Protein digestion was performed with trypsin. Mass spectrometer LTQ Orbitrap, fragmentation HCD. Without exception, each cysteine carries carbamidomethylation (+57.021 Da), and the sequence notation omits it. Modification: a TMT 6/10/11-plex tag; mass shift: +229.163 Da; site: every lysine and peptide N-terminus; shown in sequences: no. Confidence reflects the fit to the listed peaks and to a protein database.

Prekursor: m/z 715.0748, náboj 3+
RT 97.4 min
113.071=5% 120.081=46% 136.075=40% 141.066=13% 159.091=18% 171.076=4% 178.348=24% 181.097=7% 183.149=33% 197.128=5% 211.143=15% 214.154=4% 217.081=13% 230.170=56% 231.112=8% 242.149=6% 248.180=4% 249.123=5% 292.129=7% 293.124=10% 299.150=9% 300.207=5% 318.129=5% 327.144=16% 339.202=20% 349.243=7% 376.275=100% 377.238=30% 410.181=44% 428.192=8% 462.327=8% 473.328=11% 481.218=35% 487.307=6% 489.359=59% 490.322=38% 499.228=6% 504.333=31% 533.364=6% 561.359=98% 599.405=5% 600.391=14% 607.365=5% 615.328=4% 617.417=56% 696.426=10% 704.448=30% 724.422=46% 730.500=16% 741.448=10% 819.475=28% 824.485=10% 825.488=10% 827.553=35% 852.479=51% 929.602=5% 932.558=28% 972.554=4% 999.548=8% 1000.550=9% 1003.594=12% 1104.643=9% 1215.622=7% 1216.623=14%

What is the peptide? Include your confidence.
FIAYQFTDTPLQIK, probability 99%

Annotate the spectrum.
y1 (376.275), y2 (489.359), y3 (617.417), y4 (730.500), y5 (827.553), b1 (377.238), b2 (490.322), b3 (561.359), b4 (724.422), b5 (852.479), b6 (999.548), b8 (1215.622), y3-18 (599.405), y3-17 (600.391), a1 (349.243), a2 (462.327), a3 (533.364), a4 (696.426), a5 (824.485), PL-28 internal (183.149), PL internal (211.143), LQ-28 internal (214.154), TD internal (217.081), FT-18 internal (231.112), LQ internal (242.149), FT internal (249.123), YQ internal (292.129), TDT internal (318.129), PLQ internal (339.202), imm(F) (120.081), imm(Y) (136.075), tag ion (230.170), a5+i (825.488), b6+i (1000.550)